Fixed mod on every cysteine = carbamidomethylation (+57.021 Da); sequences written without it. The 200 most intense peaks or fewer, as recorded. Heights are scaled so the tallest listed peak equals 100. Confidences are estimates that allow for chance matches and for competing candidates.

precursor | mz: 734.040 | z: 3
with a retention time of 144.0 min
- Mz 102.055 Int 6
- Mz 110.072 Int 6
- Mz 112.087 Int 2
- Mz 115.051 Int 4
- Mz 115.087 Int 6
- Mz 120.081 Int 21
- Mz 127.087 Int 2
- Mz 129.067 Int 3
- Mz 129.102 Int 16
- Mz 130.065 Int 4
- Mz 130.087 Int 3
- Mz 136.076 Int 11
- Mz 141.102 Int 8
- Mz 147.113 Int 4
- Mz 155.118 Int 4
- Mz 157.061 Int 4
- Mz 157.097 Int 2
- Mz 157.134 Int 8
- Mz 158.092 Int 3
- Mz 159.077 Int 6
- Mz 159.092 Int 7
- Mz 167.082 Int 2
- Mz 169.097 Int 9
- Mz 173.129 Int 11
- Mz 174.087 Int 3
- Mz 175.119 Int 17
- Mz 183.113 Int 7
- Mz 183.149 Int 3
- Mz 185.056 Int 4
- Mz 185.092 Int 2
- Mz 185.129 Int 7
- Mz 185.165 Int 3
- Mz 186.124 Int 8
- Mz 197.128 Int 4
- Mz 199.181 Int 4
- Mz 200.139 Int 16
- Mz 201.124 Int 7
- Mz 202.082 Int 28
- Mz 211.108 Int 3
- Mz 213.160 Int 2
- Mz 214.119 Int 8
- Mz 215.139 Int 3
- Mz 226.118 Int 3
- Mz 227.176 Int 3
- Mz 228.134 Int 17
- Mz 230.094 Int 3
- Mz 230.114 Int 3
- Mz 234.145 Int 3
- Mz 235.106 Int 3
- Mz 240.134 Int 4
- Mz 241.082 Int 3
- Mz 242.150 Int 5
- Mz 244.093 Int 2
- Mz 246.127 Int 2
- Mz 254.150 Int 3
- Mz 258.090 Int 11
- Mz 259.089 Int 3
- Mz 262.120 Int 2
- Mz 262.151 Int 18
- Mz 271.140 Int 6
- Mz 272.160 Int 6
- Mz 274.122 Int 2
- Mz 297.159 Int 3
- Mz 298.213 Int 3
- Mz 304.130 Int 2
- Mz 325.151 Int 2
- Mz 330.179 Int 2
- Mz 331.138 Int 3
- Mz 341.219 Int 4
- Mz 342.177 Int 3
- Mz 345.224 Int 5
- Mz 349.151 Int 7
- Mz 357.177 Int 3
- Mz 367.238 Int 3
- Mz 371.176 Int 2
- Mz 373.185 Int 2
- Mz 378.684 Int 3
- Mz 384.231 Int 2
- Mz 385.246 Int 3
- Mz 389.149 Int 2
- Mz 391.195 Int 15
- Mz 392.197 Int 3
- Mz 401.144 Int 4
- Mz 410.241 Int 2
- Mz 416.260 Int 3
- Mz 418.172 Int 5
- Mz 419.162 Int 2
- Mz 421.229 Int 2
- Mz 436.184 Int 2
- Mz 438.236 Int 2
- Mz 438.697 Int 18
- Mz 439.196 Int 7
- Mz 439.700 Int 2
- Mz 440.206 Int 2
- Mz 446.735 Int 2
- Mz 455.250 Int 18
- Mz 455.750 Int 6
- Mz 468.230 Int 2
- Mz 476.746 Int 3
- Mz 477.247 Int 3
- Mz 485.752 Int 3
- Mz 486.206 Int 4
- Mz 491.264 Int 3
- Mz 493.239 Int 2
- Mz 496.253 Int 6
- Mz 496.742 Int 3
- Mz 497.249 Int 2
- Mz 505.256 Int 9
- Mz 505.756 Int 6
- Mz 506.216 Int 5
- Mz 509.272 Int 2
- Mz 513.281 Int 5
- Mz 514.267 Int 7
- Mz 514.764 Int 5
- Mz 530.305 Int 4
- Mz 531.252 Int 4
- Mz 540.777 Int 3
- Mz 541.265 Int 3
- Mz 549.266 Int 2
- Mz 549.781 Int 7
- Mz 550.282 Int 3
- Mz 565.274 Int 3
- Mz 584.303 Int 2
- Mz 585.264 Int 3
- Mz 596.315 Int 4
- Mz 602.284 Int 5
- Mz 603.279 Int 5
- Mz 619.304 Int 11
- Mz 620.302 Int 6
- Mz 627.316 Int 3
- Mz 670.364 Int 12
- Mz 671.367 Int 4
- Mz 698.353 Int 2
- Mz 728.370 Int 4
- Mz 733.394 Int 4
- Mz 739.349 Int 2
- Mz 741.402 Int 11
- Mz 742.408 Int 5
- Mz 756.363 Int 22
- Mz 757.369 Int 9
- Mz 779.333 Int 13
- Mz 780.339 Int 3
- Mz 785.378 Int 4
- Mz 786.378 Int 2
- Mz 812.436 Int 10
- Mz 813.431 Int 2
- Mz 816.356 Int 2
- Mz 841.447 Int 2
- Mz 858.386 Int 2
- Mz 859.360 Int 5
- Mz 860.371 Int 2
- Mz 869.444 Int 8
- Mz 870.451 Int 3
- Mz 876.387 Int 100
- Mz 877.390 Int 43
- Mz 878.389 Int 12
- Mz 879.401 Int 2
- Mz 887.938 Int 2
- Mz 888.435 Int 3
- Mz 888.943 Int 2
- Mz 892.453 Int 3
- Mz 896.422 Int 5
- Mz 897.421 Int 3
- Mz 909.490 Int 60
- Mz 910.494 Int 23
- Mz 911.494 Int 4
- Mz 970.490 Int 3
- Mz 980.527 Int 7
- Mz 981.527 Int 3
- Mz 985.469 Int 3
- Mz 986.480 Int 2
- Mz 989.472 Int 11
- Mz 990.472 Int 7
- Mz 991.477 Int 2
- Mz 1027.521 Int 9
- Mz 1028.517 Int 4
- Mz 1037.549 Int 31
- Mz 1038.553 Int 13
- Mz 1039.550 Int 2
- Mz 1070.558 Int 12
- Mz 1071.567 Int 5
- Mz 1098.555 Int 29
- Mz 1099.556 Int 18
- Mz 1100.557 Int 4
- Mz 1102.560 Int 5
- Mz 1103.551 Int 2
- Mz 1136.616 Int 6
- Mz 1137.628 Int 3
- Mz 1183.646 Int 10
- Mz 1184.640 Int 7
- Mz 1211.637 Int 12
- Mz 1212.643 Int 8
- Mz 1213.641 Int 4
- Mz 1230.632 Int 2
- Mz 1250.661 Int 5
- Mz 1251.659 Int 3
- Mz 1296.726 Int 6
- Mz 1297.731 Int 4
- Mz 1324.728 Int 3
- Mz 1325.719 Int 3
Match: NIRENEITGALLPCLDESR (prob. 0.99)
Formula: C91H154N28O33S
Calculated monoisotopic mass: 2199.0954 Da
Protein: Deoxynucleoside triphosphate triphosphohydrolase SAMHD1 (SAMHD1, Q9Y3Z3)
Protein positions: 67-85
Observed mass: 2199.098 Da
Explained peaks: {"175.119": "y1", "262.151": "y2", "391.195": "y3", "506.216": "y4", "619.304": "y5", "779.333": "y6", "876.387": "y7", "438.697": "y7(2+)", "989.472": "y8", "1102.560": "y9", "228.134": "b2", "384.231": "b3", "513.281": "b4", "627.316": "b5", "756.363": "b6", "378.684": "b6(2+)", "869.444": "b7", "970.490": "b8", "485.752": "b8(2+)", "1027.521": "b9", "514.267": "b9(2+)", "1098.555": "b10", "549.781": "b10(2+)", "1211.637": "b11", "1324.728": "b12", "158.092": "y1-NH3", "373.185": "y3-H2O", "602.284": "y5-NH3", "859.360": "y7-NH3", "211.108": "b2-NH3", "496.253": "b4-NH3", "476.746": "b8-H2O(2+)", "505.256": "b9-H2O(2+)", "540.777": "b10-H2O(2+)", "541.265": "b10-NH3(2+)", "200.139": "a2", "841.447": "a7", "1070.558": "a10", "1183.646": "a11", "1296.726": "a12", "728.370": "precursor-NH3(3+)", "1100.557": "precursor(2+)", "129.067": "internal GA", "157.134": "internal AL-CO", "159.077": "internal TG", "185.129": "internal AL", "197.128": "internal IT-H2O", "199.181": "internal LL-CO", "215.139": "internal IT", "227.176": "internal LL", "230.094": "internal PC-CO", "230.114": "internal TGA", "242.150": "internal GAL", "244.093": "internal EN", "246.127": "internal CL-CO", "254.150": "internal ITG-H2O", "258.090": "internal PC", "272.160": "internal ITG", "274.122": "internal CL", "298.213": "internal ALL", "357.177": "internal NEI", "371.176": "internal LPC", "389.149": "internal CLD", "486.206": "internal PCLD", "102.055": "immonium E", "112.087": "immonium R-NH3", "392.197": "y3+i", "439.196": "y7(2+)+i", "439.700": "y7(2+)+2i", "440.206": "y7(2+)+3i", "477.247": "b8-H2O(2+)+i", "505.756": "b9-H2O(2+)+i", "514.764": "b9(2+)+i", "550.282": "b10(2+)+i", "620.302": "y5+i", "757.369": "b6+i", "780.339": "y6+i", "860.371": "y7-NH3+i", "870.451": "b7+i", "877.390": "y7+i", "878.389": "y7+2i", "990.472": "y8+i", "991.477": "y8+2i", "1028.517": "b9+i", "1071.567": "a10+i", "1099.556": "b10+i", "1184.640": "a11+i", "1212.643": "b11+i", "1213.641": "b11+2i", "1297.731": "a12+i"}

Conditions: Derived from Homo sapiens. Recorded for this sample: material: peripheral blood mononuclear cells; treatment: inflammatory stimulation; extract: cytoplasmic protein fraction; method: Q Exactive, shotgun LC-MS/MS. The protease used was trypsin. Fragmented using HCD.